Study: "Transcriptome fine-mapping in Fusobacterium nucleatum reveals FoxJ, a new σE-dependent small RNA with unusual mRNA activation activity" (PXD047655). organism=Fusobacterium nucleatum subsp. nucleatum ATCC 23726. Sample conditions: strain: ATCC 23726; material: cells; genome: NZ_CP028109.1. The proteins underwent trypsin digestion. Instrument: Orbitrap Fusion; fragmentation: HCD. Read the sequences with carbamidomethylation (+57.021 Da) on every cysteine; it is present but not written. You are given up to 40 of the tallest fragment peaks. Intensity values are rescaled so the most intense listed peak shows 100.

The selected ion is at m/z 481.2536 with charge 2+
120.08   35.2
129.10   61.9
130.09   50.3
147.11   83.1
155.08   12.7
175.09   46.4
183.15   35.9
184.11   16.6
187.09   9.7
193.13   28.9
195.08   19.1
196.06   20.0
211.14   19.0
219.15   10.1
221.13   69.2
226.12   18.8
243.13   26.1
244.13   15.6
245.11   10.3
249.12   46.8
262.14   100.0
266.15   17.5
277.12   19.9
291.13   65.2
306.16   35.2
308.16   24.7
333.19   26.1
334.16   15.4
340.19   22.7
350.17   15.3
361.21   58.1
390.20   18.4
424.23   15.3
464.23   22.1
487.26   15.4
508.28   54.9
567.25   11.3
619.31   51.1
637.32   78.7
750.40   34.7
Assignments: y1 +K at 147.11, y2 +D at 262.14, y3 +V at 361.21, y4 +F at 508.28, y5 +E at 637.32, y6 +L at 750.40, y7^2+ +P at 424.23, y1-18 at 129.10, y1-17 at 130.09, y2-18 at 244.13, y2-17 at 245.11, y5-18 at 619.31, b2-17 at 195.08, b3-17 at 308.16, a2 at 184.11, internal-PL-28 at 183.15, internal-PL at 211.14, internal-LE at 243.13, internal-EF-28 at 249.12, internal-EF at 277.12, internal-PLE at 340.19, internal-LEF at 390.20, internal-PLEF at 487.26, immonium F at 120.08
First choice: NPLEFVDK
Conf.: very strong
Formula: C44H68N10O14
Calculated monoisotopic mass: 960.4916 Da
Bonds covered: 7 of 7
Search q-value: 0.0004
From protein: Outer membrane autotransporter barrel domain protein (HMPREF0397_1639, D5REK4)
Measured neutral mass: 960.493 Da
Stretches of unproven order: none